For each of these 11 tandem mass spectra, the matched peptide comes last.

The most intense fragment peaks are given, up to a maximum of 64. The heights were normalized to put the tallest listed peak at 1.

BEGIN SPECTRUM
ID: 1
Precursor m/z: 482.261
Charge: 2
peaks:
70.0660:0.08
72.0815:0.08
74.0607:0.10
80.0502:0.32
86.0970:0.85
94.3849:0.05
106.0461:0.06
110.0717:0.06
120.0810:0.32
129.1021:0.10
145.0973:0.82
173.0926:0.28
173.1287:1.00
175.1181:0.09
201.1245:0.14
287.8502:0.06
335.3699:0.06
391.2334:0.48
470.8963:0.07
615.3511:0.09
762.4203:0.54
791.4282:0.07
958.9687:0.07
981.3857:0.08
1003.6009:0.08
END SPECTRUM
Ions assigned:
391.2334,y3 +PFK
791.4282,y7
173.0926,b2 +TA
129.1021,y1-H2O
74.0607,a1
145.0973,a2
70.0660,imm. P
72.0815,imm. V
120.0810,imm. F
Peptide call: TADVSVPFK
Est. probability: 90%
Lower-ranked matches: none close
Formula: C44H70N10O14
Share of listed intensity explained: 39%
Bonds covered: 2 of 8
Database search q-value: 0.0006
Source protein: CARDB domain-containing protein (NVIE_028570, A0A060HUM0)

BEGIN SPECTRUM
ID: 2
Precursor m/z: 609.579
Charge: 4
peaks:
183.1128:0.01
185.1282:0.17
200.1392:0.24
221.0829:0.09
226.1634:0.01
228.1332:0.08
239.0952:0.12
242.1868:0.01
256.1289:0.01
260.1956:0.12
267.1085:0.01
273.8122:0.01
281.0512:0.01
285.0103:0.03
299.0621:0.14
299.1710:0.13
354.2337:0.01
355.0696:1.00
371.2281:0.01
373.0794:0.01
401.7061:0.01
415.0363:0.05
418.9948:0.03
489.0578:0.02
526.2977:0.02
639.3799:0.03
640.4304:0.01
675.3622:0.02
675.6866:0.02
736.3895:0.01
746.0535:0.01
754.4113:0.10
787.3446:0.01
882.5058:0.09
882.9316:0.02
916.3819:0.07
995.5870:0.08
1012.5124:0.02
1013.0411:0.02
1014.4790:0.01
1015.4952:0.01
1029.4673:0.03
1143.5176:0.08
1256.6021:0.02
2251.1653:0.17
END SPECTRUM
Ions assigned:
260.1956,y2 +LK
526.2977,y4 +HE
639.3799,y5 +I
754.4113,y6 +D
882.5058,y7 +K
995.5870,y8 +L
1012.5124,y17^2
675.3622,y17^3
2251.1653,y19 +NL
185.1282,b2 +AL
299.1710,b3 +N
242.1868,y2-H2O
371.2281,y3-H2O
736.3895,y6-H2O
Peptide call: ALNLPTRGEMDEILKDIHELK
Est. probability: 90%
Lower-ranked matches: none close
Formula: C106H179N29O34S
Share of listed intensity explained: 31%
Bonds covered: 9 of 20
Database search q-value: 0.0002
Source protein: Poly(3-hydroxyalkanoate) polymerase subunit PhaE (phaE, A0A060HLN6)

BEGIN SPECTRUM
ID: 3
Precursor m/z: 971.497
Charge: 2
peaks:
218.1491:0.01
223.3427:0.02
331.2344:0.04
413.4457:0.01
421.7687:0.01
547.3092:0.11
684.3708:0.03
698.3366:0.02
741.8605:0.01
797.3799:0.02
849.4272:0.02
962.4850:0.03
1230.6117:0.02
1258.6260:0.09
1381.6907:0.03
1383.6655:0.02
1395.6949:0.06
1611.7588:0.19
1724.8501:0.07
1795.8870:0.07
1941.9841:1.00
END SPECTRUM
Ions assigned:
218.1491,y2 +AK
331.2344,y3 +L
547.3092,y5 +SE
684.3708,y6 +H
1258.6260,b12
1395.6949,b13 +H
698.3366,b13^2
741.8605,b14^2 +S
1611.7588,b15 +E
1724.8501,b16 +L
1795.8870,b17 +A
797.3799,b15-H2O^2
962.4850,p-H2O^2
1941.9841,p
Peptide call: SGSTVEDLAREIHSELAK
Est. probability: 90%
Lower-ranked matches: none close
Formula: C81H136N24O31
Share of listed intensity explained: 93%
Bonds covered: 6 of 17
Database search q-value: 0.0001
Source protein: Putative GTP binding protein (NVIE_006170, A0A060HHK9)

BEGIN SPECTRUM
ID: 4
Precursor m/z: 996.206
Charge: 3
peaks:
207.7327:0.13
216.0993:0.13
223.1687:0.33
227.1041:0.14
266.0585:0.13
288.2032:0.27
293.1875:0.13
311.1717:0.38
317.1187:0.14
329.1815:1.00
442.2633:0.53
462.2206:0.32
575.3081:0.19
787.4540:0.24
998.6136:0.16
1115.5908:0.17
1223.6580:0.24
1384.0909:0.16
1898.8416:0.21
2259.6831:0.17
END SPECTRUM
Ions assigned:
462.2206,y4
575.3081,y5 +L
787.4540,y7 +LV
1115.5908,y19^2
1223.6580,y21^2 +TD
329.1815,b3 +LSQ
442.2633,b4 +L
311.1717,b3-H2O
216.0993,SQ internal
227.1041,PE internal
Peptide call: LSQLVTDFPEIKEFDINPLLVLEEGK
Est. probability: 90%
Lower-ranked matches: none close
Formula: C138H220N30O43
Share of listed intensity explained: 64%
Bonds covered: 7 of 25
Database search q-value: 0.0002
Source protein: Acetyl-CoA synthetase (ADP-forming) (NVIE_024650, A0A060HJJ1)

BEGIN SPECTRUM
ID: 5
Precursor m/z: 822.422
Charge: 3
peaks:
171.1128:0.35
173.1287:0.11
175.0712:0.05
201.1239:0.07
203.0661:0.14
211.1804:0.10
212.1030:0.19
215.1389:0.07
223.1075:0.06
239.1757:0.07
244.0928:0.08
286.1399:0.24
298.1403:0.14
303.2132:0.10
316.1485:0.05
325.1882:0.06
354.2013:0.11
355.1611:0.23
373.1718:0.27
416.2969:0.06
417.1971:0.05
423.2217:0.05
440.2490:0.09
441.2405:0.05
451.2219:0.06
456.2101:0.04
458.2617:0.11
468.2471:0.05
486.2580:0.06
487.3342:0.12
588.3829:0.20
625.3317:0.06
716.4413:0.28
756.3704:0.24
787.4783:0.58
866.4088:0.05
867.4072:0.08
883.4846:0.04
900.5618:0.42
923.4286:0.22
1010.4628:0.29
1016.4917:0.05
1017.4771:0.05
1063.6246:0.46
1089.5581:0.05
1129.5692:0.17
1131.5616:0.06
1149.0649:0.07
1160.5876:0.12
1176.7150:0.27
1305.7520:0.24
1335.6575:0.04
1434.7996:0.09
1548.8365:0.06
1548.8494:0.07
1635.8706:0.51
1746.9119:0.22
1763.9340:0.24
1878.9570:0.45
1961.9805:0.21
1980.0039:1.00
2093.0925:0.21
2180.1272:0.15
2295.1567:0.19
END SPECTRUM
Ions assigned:
303.2132,y2 +RK
416.2969,y3 +L
487.3342,y4 +A
588.3829,y5 +T
716.4413,y6 +Q
787.4783,y7 +A
900.5618,y8 +L
1063.6246,y9 +Y
1176.7150,y10 +L
1305.7520,y11 +E
1434.7996,y12 +E
1548.8365,y13 +N
1635.8706,y14 +S
1763.9340,y15 +Q
1878.9570,y16 +D
1980.0039,y17 +T
2093.0925,y18 +L
2180.1272,y19 +S
2295.1567,y20 +D
171.1128,b2 +GI
286.1399,b3 +D
373.1718,b4 +S
486.2580,b5 +L
1746.9119,y15-NH3
1961.9805,y17-H2O
355.1611,b4-H2O
468.2471,b5-H2O
458.2617,a5
173.1287,SL-CO internal
175.0712,DS-CO internal
201.1239,SL internal
203.0661,DS internal
215.1389,LT internal
244.0928,DQ internal
298.1403,IDS-H2O internal
316.1485,IDS internal
417.1971,DSLT internal
Peptide call: GIDSLTDQSNEELYLAQTALRK
Est. probability: 99%
Lower-ranked matches: none close
Formula: C105H173N29O39
Share of listed intensity explained: 76%
Bonds covered: 19 of 21
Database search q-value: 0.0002
Source protein: Roadblock/LAMTOR2 domain-containing protein (NVIE_023410, A0A060HN49)

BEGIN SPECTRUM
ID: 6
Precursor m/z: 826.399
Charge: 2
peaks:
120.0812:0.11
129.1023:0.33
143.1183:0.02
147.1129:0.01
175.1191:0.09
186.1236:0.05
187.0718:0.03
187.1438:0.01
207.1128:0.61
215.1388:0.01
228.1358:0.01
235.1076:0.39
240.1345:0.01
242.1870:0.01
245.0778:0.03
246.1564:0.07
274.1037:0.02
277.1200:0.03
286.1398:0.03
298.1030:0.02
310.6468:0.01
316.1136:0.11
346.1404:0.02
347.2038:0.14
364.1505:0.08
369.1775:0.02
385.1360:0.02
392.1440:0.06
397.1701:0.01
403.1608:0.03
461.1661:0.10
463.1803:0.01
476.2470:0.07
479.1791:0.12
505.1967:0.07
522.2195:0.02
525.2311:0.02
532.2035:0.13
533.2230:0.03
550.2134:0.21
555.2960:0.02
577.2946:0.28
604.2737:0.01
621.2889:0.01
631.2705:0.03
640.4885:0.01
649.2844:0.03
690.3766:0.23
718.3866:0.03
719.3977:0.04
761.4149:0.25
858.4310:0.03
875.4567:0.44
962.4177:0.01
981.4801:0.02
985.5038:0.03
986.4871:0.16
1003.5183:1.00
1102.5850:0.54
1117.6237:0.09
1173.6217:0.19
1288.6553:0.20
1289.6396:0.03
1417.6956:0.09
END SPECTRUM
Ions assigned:
175.1191,y1 +R
246.1564,y2 +A
347.2038,y3 +T
476.2470,y4 +E
577.2946,y5 +T
690.3766,y6 +I
761.4149,y7 +A
875.4567,y8 +N
1003.5183,y9 +Q
1102.5850,y10 +V
1173.6217,y11 +A
1288.6553,y12 +D
1417.6956,y13 +E
235.1076,b2 +SF
364.1505,b3 +E
479.1791,b4 +D
550.2134,b5 +A
649.2844,b6 +V
962.4177,b9 +QNA
858.4310,y8-NH3
985.5038,y9-H2O
986.4871,y9-NH3
346.1404,b3-H2O
461.1661,b4-H2O
532.2035,b5-H2O
631.2705,b6-H2O
207.1128,a2
522.2195,a5
621.2889,a6
187.0718,DA internal
187.1438,IT-CO internal
215.1388,IT internal
228.1358,VQ internal
245.0778,ED internal
277.1200,FE internal
286.1398,DAV internal
298.1030,EDA-H2O internal
316.1136,EDA internal
392.1440,FED internal
463.1803,FEDA internal
120.0812,imm. F
Peptide call: SFEDAVQNAITETAR
Est. probability: 99%
Lower-ranked matches: none close
Formula: C69H110N20O27
Share of listed intensity explained: 87%
Bonds covered: 13 of 14
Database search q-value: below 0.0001
Source protein: Dodecin domain-containing protein (NVIE_017580, A0A060HR82)

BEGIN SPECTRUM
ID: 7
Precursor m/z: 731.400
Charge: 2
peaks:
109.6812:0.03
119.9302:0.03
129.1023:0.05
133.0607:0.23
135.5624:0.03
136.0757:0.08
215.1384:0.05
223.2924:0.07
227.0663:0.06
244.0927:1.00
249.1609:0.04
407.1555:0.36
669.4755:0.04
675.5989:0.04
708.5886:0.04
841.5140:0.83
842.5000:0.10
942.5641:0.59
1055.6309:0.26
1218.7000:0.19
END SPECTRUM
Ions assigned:
841.5140,y7
942.5641,y8 +T
1055.6309,y9 +L
1218.7000,y10 +Y
244.0927,b2 +DQ
407.1555,b3 +Y
227.0663,b2-NH3
215.1384,LT internal
136.0757,imm. Y
Peptide call: DQYLTPITELIR
Est. probability: 90%
Lower-ranked matches: none close
Formula: C66H108N16O21
Share of listed intensity explained: 83%
Bonds covered: 4 of 11
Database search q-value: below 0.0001
Source protein: Putative phosphohydrolase, DHH superfamily (NVIE_014600, A0A060HQ77)

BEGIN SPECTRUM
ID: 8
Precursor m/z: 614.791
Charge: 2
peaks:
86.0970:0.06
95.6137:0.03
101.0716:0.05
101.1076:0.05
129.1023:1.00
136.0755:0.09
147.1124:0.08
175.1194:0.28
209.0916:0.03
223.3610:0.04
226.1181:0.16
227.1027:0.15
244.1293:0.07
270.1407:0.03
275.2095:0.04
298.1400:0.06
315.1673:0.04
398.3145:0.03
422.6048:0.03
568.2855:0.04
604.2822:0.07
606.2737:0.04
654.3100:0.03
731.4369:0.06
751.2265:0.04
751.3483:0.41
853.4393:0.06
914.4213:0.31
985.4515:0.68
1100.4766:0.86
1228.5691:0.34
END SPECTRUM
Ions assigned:
175.1194,y1 +R
604.2822,y4 +NWE
751.3483,y5 +F
914.4213,y6 +Y
985.4515,y7 +A
1100.4766,y8 +D
244.1293,b2 +KD
315.1673,b3 +A
226.1181,b2-H2O
227.1027,b2-NH3
298.1400,b3-NH3
101.1076,a1
606.2737,p-NH3^2
1228.5691,p
136.0755,imm. Y
Peptide call: KDAYFNWER
Est. probability: 99%
Lower-ranked matches: none close
Formula: C57H77N15O16
Share of listed intensity explained: 69%
Bonds covered: 6 of 8
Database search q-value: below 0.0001
Source protein: Small ribosomal subunit protein uS8 (rps8p, A0A060HD85)

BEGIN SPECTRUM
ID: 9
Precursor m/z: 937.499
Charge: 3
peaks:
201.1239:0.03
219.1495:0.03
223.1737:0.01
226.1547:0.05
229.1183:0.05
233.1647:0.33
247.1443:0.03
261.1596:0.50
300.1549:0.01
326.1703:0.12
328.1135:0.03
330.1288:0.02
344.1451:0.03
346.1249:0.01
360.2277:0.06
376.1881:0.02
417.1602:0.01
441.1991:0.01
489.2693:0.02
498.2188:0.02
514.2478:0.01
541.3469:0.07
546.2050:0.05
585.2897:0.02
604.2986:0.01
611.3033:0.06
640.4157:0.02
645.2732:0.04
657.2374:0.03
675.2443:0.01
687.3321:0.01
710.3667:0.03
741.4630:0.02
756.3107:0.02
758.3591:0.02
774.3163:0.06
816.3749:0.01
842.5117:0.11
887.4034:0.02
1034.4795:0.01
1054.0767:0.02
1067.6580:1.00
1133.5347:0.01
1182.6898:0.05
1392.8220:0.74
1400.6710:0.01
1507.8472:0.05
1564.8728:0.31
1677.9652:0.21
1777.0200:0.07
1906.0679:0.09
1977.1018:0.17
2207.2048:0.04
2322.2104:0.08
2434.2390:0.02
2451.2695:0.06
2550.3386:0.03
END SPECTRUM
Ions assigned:
541.3469,y5
640.4157,y6 +V
741.4630,y7 +T
842.5117,y8 +T
1067.6580,y10 +PK
1182.6898,y11 +D
1392.8220,y13 +PL
1507.8472,y14 +D
1564.8728,y15 +G
1677.9652,y16 +L
1777.0200,y17 +V
1906.0679,y18 +E
1977.1018,y19 +A
2207.2048,y21 +TE
2322.2104,y22 +D
2451.2695,y23 +E
2550.3386,y24 +V
261.1596,b2 +LF
360.2277,b3 +V
489.2693,b4 +E
604.2986,b5 +D
1034.4795,b9
1133.5347,b10 +V
2434.2390,y23-NH3
687.3321,b6-H2O
816.3749,b7-H2O
1400.6710,b13-H2O
233.1647,a2
201.1239,TV internal
219.1495,FV-CO internal
226.1547,PK internal
229.1183,VE internal
247.1443,FV internal
300.1549,AEV internal
326.1703,DPL internal
328.1135,EDT-H2O internal
330.1288,EAE internal
344.1451,VED internal
346.1249,EDT internal
376.1881,FVE internal
417.1602,DTEA internal
441.1991,DPLD internal
Peptide call: LFVEDTEAEVLGDPLDPKTTVGPLVR
Est. probability: 99%
Lower-ranked matches: none close
Formula: C126H204N30O42
Share of listed intensity explained: 92%
Bonds covered: 17 of 25
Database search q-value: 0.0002
Source protein: Succinate-semialdehyde dehydrogenase (gabD, A0A060HQR8)

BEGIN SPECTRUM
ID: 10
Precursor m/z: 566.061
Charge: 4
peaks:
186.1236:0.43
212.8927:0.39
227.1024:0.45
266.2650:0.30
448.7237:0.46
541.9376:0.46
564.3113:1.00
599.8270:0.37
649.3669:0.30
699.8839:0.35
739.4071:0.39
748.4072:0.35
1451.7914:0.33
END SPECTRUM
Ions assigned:
564.3113,y10^2
599.8270,y11^2 +A
649.3669,y12^2 +V
699.8839,y13^2 +T
748.4072,y14^2 +P
739.4071,y14-H2O^2
186.1236,GK internal
227.1024,PE internal
Peptide call: EGKKPEPPTVAPEIAGELSRR
Est. probability: 90%
Lower-ranked matches: none close
Formula: C98H165N29O32
Share of listed intensity explained: 65%
Bonds covered: 5 of 20
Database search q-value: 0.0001
Source protein: Phosphoribosylaminoimidazole-succinocarboxamide synthase (purC, A0A060HH76)

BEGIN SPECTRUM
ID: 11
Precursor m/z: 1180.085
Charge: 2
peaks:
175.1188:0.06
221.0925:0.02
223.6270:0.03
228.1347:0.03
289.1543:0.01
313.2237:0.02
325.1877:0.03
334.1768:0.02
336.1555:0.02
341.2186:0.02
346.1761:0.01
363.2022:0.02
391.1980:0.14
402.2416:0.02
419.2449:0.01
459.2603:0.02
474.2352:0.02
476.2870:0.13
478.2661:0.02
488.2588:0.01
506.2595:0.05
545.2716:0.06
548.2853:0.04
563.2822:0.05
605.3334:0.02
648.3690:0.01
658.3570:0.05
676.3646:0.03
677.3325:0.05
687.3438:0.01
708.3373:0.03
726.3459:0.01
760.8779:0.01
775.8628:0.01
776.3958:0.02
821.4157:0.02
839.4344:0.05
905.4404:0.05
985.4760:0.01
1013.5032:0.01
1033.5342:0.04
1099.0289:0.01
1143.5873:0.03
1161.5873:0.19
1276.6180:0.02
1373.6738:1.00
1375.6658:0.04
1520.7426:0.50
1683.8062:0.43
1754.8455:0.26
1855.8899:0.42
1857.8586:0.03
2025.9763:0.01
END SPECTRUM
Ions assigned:
175.1188,y1 +R
419.2449,y3 +MI
548.2853,y4 +E
677.3325,y5 +E
776.3958,y6 +V
905.4404,y7 +E
1033.5342,y8 +K
1161.5873,y9 +Q
1276.6180,y10 +D
1373.6738,y11 +P
687.3438,y11^2
1520.7426,y12 +F
760.8779,y12^2
1683.8062,y13 +Y
1754.8455,y14 +A
1855.8899,y15 +T
2025.9763,y17 +GI
1013.5032,y17^2
221.0925,b2 +YG
334.1768,b3 +I
391.1980,b4 +G
605.3334,b6 +IT
676.3646,b7 +A
839.4344,b8 +Y
1143.5873,y9-H2O
658.3570,b7-H2O
821.4157,b8-H2O
363.2022,a4
648.3690,a7
228.1347,GIG internal
336.1555,TAY internal
341.2186,GIGI internal
Peptide call: YGIGITAYFPDQKEVEEMIR
Est. probability: 99%
Lower-ranked matches: none close
Formula: C107H163N25O33S
Share of listed intensity explained: 85%
Bonds covered: 17 of 19
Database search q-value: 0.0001
Source protein: Adenosine 5'-phosphosulfate reductase (NVIE_012560, A0A060HFV9)

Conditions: The sample is from Nitrososphaera viennensis EN76. Cleaved with trypsin. Tandem mass spectra were obtained on Q Exactive Plus. The software merged each recognised isotope cluster into one peak at charge 1.